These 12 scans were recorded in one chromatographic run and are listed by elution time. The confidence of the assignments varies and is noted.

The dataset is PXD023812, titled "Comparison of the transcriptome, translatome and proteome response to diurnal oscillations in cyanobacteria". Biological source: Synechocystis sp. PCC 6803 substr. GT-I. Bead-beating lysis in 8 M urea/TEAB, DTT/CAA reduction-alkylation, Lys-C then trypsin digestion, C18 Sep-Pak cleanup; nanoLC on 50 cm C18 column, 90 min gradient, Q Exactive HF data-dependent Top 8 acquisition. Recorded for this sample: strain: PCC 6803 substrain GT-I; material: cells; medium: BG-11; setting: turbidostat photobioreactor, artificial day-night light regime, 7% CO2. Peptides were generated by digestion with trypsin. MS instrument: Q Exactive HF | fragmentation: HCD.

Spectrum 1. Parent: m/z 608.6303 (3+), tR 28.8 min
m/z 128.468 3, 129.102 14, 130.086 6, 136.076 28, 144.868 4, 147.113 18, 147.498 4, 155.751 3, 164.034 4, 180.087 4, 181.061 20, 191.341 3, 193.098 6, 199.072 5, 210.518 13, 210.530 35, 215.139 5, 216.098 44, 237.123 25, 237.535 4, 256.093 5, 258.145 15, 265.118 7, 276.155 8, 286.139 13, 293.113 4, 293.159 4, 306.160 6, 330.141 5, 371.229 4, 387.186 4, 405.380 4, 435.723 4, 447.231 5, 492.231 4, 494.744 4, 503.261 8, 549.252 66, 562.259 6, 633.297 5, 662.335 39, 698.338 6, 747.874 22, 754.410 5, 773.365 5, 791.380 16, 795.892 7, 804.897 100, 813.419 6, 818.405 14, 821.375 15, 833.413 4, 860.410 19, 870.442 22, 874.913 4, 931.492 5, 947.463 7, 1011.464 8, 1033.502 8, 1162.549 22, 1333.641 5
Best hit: SQNVRVEGYEIGSEEK
Estimated probability: 99%
Alternative assignments: none
Modified residues: none
Measured neutral mass: 1822.869 Da
What each peak is: {"y14^2": 804.897, "y5": 549.252, "b2": 216.098, "y6": 662.335, "imm Y": 136.076, "b8": 870.442, "b10": 1162.549, "y13^2": 747.874, "y15-NH3^2": 860.410, "y1": 147.113, "y7": 791.380, "y2-H2O": 258.145, "y1-H2O": 129.102, "internal VEG": 286.139, "y2": 276.155, "y9": 1011.464, "b9": 1033.502, "internal YE-CO": 265.118, "y14-H2O^2": 795.892, "b7": 813.419, "y12^2": 698.338, "y1-NH3": 130.086, "b2-NH3": 199.072, "b3": 330.141, "y7-H2O": 773.365, "y3-H2O": 387.186, "b8^2": 435.723, "internal YE": 293.113, "b5^2": 293.159, "y4": 492.231}

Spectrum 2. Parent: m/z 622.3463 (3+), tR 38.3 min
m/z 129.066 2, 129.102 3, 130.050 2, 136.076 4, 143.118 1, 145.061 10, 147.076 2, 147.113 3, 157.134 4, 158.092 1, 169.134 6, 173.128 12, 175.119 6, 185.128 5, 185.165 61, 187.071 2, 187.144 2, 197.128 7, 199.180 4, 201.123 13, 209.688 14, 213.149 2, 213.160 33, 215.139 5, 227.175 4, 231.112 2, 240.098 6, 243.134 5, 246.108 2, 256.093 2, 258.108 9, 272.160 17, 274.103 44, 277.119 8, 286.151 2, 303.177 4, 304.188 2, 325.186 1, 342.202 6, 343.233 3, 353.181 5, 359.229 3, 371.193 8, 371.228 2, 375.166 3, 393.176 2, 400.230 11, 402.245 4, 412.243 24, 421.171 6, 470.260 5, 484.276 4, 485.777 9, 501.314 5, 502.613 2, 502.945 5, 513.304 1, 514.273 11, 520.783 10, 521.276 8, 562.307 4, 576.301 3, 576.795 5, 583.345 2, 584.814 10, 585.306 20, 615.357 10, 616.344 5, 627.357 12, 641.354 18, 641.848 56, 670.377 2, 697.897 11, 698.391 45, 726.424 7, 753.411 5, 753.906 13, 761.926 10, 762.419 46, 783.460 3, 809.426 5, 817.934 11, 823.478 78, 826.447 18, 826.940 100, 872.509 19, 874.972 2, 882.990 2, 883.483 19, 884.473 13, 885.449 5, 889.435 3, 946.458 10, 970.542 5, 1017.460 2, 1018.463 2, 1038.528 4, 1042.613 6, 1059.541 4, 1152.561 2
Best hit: VLEQIIQRPGDN(deam)VVAGR
Estimated probability: 85%
Alternative assignments: VLEQIIQ(deam)RPGDNVVAGR (prob. 10%)
Modified residues: deamidation on N12
Measured neutral mass: 1864.017 Da
What each peak is, taking the likeliest candidate: {"y15^2": 826.940, "a2": 185.165, "y12^2": 641.848, "y14^2": 762.419, "y13^2": 698.391, "b2": 213.160, "y11^2": 585.306, "y16^2": 883.483, "y14-NH3^2": 753.906, "y15-H2O^2": 817.934, "internal EQ": 258.108, "y10^2": 521.276, "internal LEQ": 371.193, "y1": 175.119, "b3": 342.202, "internal EQ-H2O": 240.098, "internal LE": 243.134, "b4": 470.260, "y14-H2O^2": 753.411, "y9": 885.449, "y5": 501.314, "internal LE-CO": 215.139, "y6": 616.344, "internal LEQ-H2O": 353.181, "y11-NH3^2": 576.795, "y4": 402.245, "internal II": 227.175, "internal II-CO": 199.180, "internal LEQI": 484.276, "y3": 303.177, "y11-H2O^2": 576.301, "internal AG": 129.066, "b5": 583.345, "y3-NH3": 286.151, "y16-NH3^2": 874.972, "y1-NH3": 158.092}

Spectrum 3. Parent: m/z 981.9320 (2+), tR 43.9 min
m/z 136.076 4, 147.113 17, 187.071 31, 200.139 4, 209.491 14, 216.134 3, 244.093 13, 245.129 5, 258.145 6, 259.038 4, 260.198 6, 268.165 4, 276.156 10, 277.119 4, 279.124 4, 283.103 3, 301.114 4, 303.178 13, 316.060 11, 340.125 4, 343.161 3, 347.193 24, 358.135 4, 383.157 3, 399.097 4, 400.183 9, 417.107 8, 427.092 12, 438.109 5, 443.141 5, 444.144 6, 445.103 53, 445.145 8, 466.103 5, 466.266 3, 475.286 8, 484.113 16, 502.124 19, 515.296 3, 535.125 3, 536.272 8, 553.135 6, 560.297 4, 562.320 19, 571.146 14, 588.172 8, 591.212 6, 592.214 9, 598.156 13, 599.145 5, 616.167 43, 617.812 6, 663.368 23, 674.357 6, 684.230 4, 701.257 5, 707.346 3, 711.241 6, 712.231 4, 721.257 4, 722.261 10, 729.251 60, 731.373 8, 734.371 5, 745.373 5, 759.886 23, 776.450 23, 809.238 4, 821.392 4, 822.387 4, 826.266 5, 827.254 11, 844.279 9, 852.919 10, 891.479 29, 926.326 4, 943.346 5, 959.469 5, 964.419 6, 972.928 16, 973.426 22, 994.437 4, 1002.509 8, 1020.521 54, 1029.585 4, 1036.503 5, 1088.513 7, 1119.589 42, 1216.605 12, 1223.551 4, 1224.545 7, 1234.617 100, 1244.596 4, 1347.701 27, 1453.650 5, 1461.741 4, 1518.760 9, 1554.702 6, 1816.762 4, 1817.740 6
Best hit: C(pyrocam)DGEGNIDVEDLTSKAEK
Estimated probability: 75%
Alternative assignments: none
Measured neutral mass: 1961.849 Da
What each peak is: {"y11": 1234.617, "b7": 729.251, "y9": 1020.521, "b4": 445.103, "b6": 616.167, "y10": 1119.589, "internal GE": 187.071, "y8": 891.479, "y12": 1347.701, "y3": 347.193, "y7": 776.450, "y6": 663.368, "y14^2": 759.886, "precursor-NH3^2": 973.426, "y5": 562.320, "b5": 502.124, "y1": 147.113, "precursor-H2O^2": 972.928, "b5-H2O": 484.113, "internal GEG": 244.093, "b6-H2O": 598.156, "y11-H2O": 1216.605, "b4-H2O": 427.092, "b8-NH3": 827.254, "b3": 316.060, "y2": 276.156, "y16^2": 852.919, "b8": 844.279, "y14": 1518.760, "internal GNID": 400.183, "y4": 475.286, "y9-H2O": 1002.509, "a6": 588.172, "a4": 417.107, "y13^2": 731.373, "y2-H2O": 258.145, "y12^2": 674.357, "y11^2": 617.812, "b7-H2O": 711.241, "b6-NH3": 599.145, "b9": 943.346, "a7": 701.257, "b8-H2O": 826.266, "y13": 1461.741, "internal KA": 200.139, "internal EGN": 301.114, "b17": 1816.762, "internal GEGN": 358.135, "b2": 259.038, "b7-NH3": 712.231, "b9-NH3": 926.326, "y10^2": 560.297, "internal NID": 343.161, "internal EGN-H2O": 283.103, "internal SK": 216.134}

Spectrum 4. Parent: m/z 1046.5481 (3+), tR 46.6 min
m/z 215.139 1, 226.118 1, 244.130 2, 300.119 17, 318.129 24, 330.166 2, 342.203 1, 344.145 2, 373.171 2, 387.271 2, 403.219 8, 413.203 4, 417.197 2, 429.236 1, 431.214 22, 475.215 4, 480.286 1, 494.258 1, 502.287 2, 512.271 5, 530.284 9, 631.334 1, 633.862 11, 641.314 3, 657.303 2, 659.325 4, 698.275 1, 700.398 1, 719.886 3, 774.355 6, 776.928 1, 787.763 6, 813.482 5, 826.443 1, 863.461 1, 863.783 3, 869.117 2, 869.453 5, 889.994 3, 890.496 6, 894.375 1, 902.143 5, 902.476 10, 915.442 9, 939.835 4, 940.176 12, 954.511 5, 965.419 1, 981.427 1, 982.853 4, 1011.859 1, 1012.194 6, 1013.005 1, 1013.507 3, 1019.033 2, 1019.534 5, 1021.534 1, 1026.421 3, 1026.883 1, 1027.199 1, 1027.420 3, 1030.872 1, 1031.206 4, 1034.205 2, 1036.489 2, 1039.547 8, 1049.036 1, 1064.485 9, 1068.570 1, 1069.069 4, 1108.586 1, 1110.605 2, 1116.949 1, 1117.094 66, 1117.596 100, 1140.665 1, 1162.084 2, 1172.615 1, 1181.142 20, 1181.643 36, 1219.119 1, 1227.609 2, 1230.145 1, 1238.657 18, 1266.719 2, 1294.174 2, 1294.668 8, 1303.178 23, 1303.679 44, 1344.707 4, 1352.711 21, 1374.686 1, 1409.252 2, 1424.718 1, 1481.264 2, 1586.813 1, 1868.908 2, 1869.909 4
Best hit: TSEIVEDKPVEENLIGDRAPELPSEVLR as its M+3 isotope
Estimated probability: 99%
Alternative assignments: none
Modified residues: none
Measured neutral mass: 3136.622 Da (M+3 peak)
What each peak is: {"y20^2 iso1": 1117.596, "y20^2": 1117.094, "y23^2 iso1": 1303.679, "y21^2 iso1": 1181.643, "b3": 318.129, "y23^2": 1303.178, "b4": 431.214, "y24^2": 1352.711, "y21^2": 1181.142, "y22^2": 1238.657, "b3-H2O": 300.119, "y25^3 iso1": 940.176, "y11^2": 633.862, "b5": 530.284, "a4": 403.219, "precursor-H2O^3": 1039.547, "y23-NH3^2": 1294.668, "b7": 774.355, "y27^3 iso1": 1012.194, "y16^2 iso1": 890.496, "y18^2 iso1": 1019.534, "y7": 813.482, "b5-H2O": 512.271, "y17^2": 954.511, "y26^3": 982.853, "y25^3": 939.835, "y19^2 iso1": 1069.069, "b17 iso1": 1869.909, "b6": 659.325, "b4-H2O": 413.203, "y13^2": 719.886, "b18^2 iso1": 1013.507, "y16^2": 889.994, "b6-H2O": 641.314, "y25^2": 1409.252, "b17": 1868.908, "y11": 1266.719, "y3": 387.271, "y18^2": 1019.033, "a5": 502.287, "internal DK": 244.130, "internal EDK": 373.171, "y10": 1110.605, "y23-H2O^2": 1294.174, "internal SEI": 330.166, "internal VED": 344.145, "b11": 1227.609, "internal EIV": 342.203, "y20-NH3^2": 1108.586, "b18^2": 1013.005, "y6": 700.398, "b25^2": 1374.686, "y22-NH3^2": 1230.145, "y27^3": 1011.859, "y19^2": 1068.570, "internal SEIV": 429.236}

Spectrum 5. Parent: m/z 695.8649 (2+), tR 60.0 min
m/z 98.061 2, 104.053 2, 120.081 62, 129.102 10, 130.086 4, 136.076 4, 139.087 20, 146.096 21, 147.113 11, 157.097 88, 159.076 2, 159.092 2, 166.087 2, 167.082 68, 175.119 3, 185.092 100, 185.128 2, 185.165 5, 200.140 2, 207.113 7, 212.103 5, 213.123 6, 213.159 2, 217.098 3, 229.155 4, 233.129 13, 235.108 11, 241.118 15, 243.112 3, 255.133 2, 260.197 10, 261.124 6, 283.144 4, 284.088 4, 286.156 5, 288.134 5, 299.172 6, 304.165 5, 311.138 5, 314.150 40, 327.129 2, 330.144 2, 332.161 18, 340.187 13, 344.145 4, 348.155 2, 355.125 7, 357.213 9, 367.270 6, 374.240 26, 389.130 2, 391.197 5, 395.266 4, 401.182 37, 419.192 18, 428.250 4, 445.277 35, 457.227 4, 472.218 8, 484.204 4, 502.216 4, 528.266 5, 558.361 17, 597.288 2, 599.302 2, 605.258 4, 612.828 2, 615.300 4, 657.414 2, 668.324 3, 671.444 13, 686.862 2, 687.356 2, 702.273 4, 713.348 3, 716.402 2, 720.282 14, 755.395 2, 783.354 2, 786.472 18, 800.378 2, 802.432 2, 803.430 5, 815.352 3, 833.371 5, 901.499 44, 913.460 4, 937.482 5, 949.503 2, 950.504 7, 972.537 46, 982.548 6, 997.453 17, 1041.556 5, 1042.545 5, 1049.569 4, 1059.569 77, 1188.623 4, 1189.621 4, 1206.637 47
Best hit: (+26)-ASFSADDLLANLK
Estimated probability: 90%
Alternative assignments: none
Modified residues: an acetaldehyde adduct on the N-terminus
Measured neutral mass: 1389.715 Da
What each peak is: {"b2": 185.092, "a2": 157.097, "y10": 1059.569, "b2-H2O": 167.082, "imm F": 120.081, "y11": 1206.637, "y9": 972.537, "y8": 901.499, "b3-H2O": 314.150, "b4-H2O": 401.182, "y4": 445.277, "y3": 374.240, "b4": 419.192, "b3": 332.161, "y7": 786.472, "y5": 558.361, "b7": 720.282, "y6": 671.444, "internal SF": 235.108, "y1": 147.113, "y2": 260.197, "y1-H2O": 129.102, "y3-NH3": 357.213, "b5-H2O": 472.218, "internal SF-CO": 207.113, "internal LAN": 299.172, "y10-H2O": 1041.556, "a4": 391.197, "a3": 304.165, "y10-NH3": 1042.545, "b8": 833.371, "y4-NH3": 428.250, "y1-NH3": 130.086, "y11-NH3": 1189.621, "b6": 605.258, "internal DDLL": 457.227, "y11-H2O": 1188.623, "b7-H2O": 702.273, "internal DDL": 344.145, "internal SF-H2O": 217.098, "b8-H2O": 815.352, "internal SADD": 389.130, "precursor-NH3^2": 687.356, "b1": 98.061, "internal SA": 159.076, "precursor-H2O^2": 686.862, "internal LA": 185.128}

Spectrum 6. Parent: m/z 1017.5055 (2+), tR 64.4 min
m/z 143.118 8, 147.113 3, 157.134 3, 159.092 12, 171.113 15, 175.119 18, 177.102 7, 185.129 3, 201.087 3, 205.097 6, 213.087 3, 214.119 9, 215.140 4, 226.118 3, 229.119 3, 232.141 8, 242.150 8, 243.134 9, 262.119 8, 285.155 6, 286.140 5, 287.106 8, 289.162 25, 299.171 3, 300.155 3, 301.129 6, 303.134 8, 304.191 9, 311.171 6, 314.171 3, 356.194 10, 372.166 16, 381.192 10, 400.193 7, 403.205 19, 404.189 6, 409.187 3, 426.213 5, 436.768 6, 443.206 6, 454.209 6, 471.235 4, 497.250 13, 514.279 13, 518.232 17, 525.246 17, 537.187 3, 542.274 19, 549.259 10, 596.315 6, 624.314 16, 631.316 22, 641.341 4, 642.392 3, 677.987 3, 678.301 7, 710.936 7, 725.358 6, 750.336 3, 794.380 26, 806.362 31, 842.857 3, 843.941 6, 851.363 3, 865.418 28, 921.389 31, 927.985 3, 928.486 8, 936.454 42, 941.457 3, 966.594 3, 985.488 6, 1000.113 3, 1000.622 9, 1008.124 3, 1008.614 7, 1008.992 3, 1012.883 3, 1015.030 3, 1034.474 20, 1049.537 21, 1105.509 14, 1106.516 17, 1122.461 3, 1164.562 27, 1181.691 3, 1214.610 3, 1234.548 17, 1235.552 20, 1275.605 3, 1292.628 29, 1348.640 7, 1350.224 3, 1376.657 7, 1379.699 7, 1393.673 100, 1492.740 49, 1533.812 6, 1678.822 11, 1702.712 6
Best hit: AVANWVTQDIAAYLNN(deam)NR
Estimated probability: 55%
Alternative assignments: AVANWVTQDIAAYLN(deam)NNR (prob. 35%)
Measured neutral mass: 2032.996 Da
What each peak is, taking the likeliest candidate: {"y12": 1393.673, "y13": 1492.740, "y8": 936.454, "y11": 1292.628, "y7": 865.418, "y10": 1164.562, "y6": 794.380, "y2": 289.162, "y5": 631.316, "y9": 1049.537, "b5": 542.274, "y1": 175.119, "y4": 518.232, "b5-NH3": 525.246, "b6-NH3": 624.314, "internal ANW": 372.166, "b2": 171.113, "a5": 514.279, "imm W": 159.092, "y14": 1678.822, "b4": 356.194, "b3": 242.150, "a2": 143.118, "y12-NH3": 1376.657, "internal NW": 301.129, "y3": 404.189, "b7-NH3": 725.358, "internal VAN": 285.155, "internal VANW": 471.235, "b6": 641.341, "internal DI": 229.119, "internal IA": 185.129, "y11-NH3": 1275.605, "internal IA-CO": 157.134, "precursor-NH3^2": 1008.992, "internal DIA": 300.155}

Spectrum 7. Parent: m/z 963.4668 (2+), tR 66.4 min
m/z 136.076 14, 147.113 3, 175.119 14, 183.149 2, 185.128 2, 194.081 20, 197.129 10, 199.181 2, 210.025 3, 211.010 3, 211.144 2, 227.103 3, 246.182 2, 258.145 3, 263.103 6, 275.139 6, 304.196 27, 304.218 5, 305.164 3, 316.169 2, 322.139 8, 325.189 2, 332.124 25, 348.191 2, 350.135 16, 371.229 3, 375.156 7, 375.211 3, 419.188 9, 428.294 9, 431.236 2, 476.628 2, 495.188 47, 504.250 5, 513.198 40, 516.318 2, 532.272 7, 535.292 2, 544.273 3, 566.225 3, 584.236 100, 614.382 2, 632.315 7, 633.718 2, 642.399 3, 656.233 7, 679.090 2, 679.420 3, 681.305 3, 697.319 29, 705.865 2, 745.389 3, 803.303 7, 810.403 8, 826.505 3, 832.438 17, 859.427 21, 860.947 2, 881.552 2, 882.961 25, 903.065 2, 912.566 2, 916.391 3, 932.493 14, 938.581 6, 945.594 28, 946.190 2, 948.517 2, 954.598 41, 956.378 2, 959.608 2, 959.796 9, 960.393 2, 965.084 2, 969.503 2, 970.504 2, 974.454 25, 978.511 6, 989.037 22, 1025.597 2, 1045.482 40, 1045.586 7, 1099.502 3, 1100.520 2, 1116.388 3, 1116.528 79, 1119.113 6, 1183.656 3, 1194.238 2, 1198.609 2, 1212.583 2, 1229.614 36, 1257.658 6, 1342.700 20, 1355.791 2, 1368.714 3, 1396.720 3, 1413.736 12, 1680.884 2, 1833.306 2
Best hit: (fo)-YASYALIAADNNVLDER
Estimated probability: 90%
Alternative assignments: none
Modified residues: formylation on the N-terminus
Measured neutral mass: 1924.919 Da
What each peak is: {"b5": 584.236, "y10": 1116.528, "b4-H2O": 495.188, "y9": 1045.482, "b4": 513.198, "y11": 1229.614, "b6": 697.319, "b3-H2O": 332.124, "y8": 974.454, "y7": 859.427, "y12": 1342.700, "b3": 350.135, "imm Y": 136.076, "y1": 175.119, "y13": 1413.736, "y3": 419.188, "a3": 322.139, "b7": 810.403, "y4": 532.272, "b2": 263.103, "y10-NH3": 1099.502, "y6": 745.389, "b5-H2O": 566.225, "internal AL": 185.128, "internal YAL": 348.191, "y11-NH3": 1212.583}

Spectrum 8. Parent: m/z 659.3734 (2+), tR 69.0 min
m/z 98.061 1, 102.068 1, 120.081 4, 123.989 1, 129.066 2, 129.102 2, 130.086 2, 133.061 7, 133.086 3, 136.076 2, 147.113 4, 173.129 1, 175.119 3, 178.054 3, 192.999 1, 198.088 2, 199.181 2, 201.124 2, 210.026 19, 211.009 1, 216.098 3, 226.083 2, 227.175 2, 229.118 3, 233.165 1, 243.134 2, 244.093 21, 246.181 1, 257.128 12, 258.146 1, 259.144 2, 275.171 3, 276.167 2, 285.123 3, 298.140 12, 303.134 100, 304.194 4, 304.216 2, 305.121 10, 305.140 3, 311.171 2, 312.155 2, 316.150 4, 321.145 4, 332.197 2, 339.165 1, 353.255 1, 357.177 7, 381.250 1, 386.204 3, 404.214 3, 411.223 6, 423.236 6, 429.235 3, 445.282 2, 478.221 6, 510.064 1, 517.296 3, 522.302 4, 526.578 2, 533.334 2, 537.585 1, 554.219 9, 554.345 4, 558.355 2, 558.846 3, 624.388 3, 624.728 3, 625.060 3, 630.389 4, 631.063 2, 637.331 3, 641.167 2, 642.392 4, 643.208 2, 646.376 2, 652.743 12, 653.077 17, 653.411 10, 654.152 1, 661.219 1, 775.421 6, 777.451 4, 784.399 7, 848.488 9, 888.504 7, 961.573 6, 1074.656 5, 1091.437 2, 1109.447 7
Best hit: N(deam)QLLAFLIEQK
Estimated probability: 80%
Alternative assignments: NQ(deam)LLAFLIEQK (prob. 20%)
Measured neutral mass: 1316.732 Da
What each peak is, taking the likeliest candidate: {"b2": 244.093, "y7": 848.488, "b3": 357.177, "y8": 961.573, "y9": 1074.656, "y1": 147.113, "imm F": 120.081, "y6": 777.451, "y3-H2O": 386.204, "y4": 517.296, "a2": 216.098, "y3": 404.214, "y2": 275.171, "y1-H2O": 129.102, "b2-H2O": 226.083, "y1-NH3": 130.086, "y2-NH3": 258.146, "b3-H2O": 339.165}

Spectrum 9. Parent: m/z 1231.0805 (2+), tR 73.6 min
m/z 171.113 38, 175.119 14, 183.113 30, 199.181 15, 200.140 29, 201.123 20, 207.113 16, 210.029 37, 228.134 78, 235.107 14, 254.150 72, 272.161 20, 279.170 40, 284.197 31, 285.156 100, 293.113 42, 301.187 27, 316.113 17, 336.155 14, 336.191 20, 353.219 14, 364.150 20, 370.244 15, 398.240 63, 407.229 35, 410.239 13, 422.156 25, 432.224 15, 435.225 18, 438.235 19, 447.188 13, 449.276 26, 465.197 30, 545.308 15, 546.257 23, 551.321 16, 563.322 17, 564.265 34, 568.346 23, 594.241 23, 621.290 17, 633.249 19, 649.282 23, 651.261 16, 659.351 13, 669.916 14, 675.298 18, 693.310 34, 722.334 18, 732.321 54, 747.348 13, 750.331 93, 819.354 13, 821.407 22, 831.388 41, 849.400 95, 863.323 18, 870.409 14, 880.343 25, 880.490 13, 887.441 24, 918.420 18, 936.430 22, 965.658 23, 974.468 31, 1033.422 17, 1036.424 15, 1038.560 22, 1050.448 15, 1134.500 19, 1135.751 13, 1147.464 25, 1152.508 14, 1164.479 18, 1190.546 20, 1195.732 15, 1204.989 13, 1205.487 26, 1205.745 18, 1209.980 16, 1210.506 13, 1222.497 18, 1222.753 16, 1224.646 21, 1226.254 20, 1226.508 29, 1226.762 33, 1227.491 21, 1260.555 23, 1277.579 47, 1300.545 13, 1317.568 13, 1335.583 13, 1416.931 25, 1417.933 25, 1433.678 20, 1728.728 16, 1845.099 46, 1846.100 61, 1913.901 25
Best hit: VTAYEEGVSSESGGNNFGLNLGLF
Estimated probability: 99%
Alternative assignments: none
Modified residues: none
Measured neutral mass: 2460.146 Da
What each peak is: {"internal GLN": 285.156, "b8": 849.400, "b7": 750.331, "b3-H2O": 254.150, "internal GLNL": 398.240, "b7-H2O": 732.321, "b8-H2O": 831.388, "y2": 279.170, "a4": 407.229, "b6": 693.310, "b5": 564.265, "internal LGL": 284.197, "b2-H2O": 183.113, "internal TAYE": 465.197, "y4": 449.276, "internal YEE": 422.156, "b5-H2O": 546.257, "a8": 821.407, "b9": 936.430, "b2": 201.123, "y3": 336.191, "b3": 272.161, "internal AYE": 364.150, "b11-H2O": 1134.500, "b9-H2O": 918.420, "b4": 435.225, "b6-H2O": 675.298, "a7": 722.334, "y5": 563.322, "internal EEG": 316.113, "b17": 1728.728, "internal NFGL": 432.224, "internal TAY": 336.155, "b11": 1152.508, "b14-H2O": 1335.583, "y8": 880.490}

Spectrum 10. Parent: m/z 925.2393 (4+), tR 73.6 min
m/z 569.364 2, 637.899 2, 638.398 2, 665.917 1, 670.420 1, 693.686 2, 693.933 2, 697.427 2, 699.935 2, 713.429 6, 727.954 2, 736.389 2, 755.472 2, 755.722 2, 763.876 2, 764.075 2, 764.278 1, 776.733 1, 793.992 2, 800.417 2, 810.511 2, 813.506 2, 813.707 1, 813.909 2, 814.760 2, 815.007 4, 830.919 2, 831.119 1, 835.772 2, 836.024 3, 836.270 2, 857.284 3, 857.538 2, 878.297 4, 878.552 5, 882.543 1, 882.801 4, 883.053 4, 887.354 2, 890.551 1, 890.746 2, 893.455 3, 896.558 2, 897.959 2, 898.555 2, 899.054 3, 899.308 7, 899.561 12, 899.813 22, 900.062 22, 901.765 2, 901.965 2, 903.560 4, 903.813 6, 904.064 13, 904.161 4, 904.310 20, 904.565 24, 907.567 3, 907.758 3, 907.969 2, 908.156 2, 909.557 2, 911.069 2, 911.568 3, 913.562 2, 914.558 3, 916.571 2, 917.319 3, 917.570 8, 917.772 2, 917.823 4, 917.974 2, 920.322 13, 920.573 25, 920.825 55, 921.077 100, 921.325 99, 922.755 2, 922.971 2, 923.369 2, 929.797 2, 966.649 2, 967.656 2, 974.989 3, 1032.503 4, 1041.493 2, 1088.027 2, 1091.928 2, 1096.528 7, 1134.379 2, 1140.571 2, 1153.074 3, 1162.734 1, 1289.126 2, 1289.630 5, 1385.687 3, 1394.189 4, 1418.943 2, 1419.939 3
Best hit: VVVTGLGAITPIGNTLQDYWQGLMEGRN(deam)GIGPITR
Estimated probability: 80%
Alternative assignments: none
Measured neutral mass: 3696.928 Da
What each peak is: {"y19^2": 1096.528, "y7": 713.429, "y23^2 iso1": 1289.630, "y18^2": 1032.503, "y25^2": 1394.189, "y17^2": 974.989, "y20^2": 1153.074, "y16^2": 893.455, "b10": 911.568, "y25-NH3^2": 1385.687, "y23^2": 1289.126, "y25^3": 929.797, "b9": 810.511, "b8": 697.427, "y15^2": 800.417, "y19-NH3^2": 1088.027, "y14^2": 736.389, "y6-H2O": 638.398, "b6": 569.364}

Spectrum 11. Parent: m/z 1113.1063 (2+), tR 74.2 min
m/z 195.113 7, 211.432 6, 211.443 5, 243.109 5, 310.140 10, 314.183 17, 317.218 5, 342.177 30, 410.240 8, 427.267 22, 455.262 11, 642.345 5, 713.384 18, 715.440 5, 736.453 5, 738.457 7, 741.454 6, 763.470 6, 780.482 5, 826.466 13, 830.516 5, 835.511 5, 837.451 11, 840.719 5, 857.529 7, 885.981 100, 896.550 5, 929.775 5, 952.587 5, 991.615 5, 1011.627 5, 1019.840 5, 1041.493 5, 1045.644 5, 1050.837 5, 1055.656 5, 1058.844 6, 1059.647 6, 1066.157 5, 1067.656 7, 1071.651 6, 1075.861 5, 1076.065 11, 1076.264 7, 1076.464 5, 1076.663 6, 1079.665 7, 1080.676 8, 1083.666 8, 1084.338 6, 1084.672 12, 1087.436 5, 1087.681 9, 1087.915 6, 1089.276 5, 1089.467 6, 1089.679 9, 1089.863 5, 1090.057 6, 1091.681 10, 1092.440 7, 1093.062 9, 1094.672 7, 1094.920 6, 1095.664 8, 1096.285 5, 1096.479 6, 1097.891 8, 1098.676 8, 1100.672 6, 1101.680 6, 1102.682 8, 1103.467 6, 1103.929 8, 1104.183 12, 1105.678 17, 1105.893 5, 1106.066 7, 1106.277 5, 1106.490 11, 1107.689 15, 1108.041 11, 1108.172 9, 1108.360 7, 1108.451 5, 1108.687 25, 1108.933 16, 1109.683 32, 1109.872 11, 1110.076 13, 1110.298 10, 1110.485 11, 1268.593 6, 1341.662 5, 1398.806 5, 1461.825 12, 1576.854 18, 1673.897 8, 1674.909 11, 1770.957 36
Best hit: GAGGVIPPN(deam)ATLEFEVELLGIK
Estimated probability: 90%
Alternative assignments: none
Modified residues: deamidation on N9
Measured neutral mass: 2224.198 Da
What each peak is: {"y16^2": 885.981, "y16": 1770.957, "b5": 342.177, "a6": 427.267, "y14": 1576.854, "a5": 314.183, "y13": 1461.825, "y15 iso1": 1674.909, "b6": 455.262, "y15^2": 837.451, "internal PPN(deam)": 310.140, "y15": 1673.897, "b4": 243.109, "y3": 317.218}

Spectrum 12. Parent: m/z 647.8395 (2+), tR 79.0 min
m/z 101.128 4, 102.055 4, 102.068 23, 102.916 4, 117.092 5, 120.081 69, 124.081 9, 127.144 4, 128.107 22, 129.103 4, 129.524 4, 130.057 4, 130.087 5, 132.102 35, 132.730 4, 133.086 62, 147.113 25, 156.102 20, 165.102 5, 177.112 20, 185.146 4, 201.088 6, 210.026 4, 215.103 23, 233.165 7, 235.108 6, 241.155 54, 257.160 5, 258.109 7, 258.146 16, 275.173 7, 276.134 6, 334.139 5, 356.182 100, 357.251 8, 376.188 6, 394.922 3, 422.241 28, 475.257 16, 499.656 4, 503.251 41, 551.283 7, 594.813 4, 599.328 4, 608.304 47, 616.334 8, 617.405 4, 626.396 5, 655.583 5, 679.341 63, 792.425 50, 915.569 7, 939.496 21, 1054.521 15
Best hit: (fo)-IVDFLAGEFQK
Estimated probability: 90%
Alternative assignments: none
Modified residues: formylation on the N-terminus
Measured neutral mass: 1293.664 Da
What each peak is: {"b3": 356.182, "imm F": 120.081, "y6": 679.341, "b2": 241.155, "y7": 792.425, "y5": 608.304, "b4": 503.251, "y3": 422.241, "y1": 147.113, "internal VD": 215.103, "y8": 939.496, "y2-NH3": 258.146, "a4": 475.257, "y9": 1054.521, "b5": 616.334, "internal AGE": 258.109, "y2": 275.173, "y4": 551.283, "internal FQ": 276.134, "internal DFL": 376.188, "y1-NH3": 130.087, "y2-H2O": 257.160, "internal GEF": 334.139, "y1-H2O": 129.103, "imm E": 102.055}